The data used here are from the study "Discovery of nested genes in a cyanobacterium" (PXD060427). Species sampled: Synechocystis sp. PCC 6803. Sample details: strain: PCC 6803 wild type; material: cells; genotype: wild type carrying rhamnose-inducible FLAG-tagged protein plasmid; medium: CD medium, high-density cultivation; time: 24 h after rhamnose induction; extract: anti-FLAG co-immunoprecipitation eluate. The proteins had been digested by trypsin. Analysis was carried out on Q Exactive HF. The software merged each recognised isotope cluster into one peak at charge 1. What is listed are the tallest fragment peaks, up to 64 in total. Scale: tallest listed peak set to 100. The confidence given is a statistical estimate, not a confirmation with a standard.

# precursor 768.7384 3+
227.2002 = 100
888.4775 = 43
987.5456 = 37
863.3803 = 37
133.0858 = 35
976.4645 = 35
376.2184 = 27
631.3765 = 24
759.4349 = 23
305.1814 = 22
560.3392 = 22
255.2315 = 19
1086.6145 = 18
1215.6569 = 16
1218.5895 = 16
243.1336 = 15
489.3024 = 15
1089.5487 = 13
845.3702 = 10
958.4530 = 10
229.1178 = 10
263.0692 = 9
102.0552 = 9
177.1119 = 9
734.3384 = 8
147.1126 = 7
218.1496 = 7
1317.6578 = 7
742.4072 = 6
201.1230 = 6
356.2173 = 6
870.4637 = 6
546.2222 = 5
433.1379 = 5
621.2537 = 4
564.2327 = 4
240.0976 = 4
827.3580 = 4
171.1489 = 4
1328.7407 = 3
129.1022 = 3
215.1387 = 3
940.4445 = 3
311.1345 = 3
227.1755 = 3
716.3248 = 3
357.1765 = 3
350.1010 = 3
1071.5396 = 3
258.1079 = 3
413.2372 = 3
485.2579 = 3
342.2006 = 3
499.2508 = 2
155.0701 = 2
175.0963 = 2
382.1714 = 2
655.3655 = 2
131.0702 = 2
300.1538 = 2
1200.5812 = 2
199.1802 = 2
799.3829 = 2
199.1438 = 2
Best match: M(+15.99)DSTLGLEIIEVVEQAAIASAK
Estimated probability: 0.99
Modifications: oxidation on M1
Mass error: +0.1 ppm
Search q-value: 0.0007
Observed mass: 2303.193 Da
Order not shown by the fragments: M1-D2, T4-L5
Identified fragments: 147.1126 y1 | 218.1496 y2 | 305.1814 y3 | 376.2184 y4 | 489.3024 y5 | 560.3392 y6 | 631.3765 y7 | 759.4349 y8 | 888.4775 y9 | 987.5456 y10 | 1086.6145 y11 | 1215.6569 y12 | 1328.7407 y13 | 263.0692 b2 | 350.1010 b3 | 564.2327 b5 | 621.2537 b6 | 734.3384 b7 | 863.3803 b8 | 976.4645 b9 | 1089.5487 b10 | 1218.5895 b11 | 1317.6578 b12 | 129.1022 y1-H2O | 201.1230 y2-NH3 | 742.4072 y8-NH3 | 870.4637 y9-H2O | 433.1379 b4-H2O | 546.2222 b5-H2O | 716.3248 b7-H2O | 799.3829 b8-CH4SO | 845.3702 b8-H2O | 958.4530 b9-H2O | 1071.5396 b10-H2O | 1200.5812 b11-H2O | 171.1489 int(VV-CO) | 199.1438 int(VV) | 199.1802 int(II-CO) | 215.1387 int(TL) | 227.1755 int(II) | 229.1178 int(EV) | 240.0976 int(EQ-H2O) | 243.1336 int(LE) | 258.1079 int(EQ) | 300.1538 int(GLE) | 342.2006 int(IEV) | 356.2173 int(LEI) | 357.1765 int(VEQ) | 413.2372 int(LGLE) | 485.2579 int(EIIE) | 102.0552 Imm-E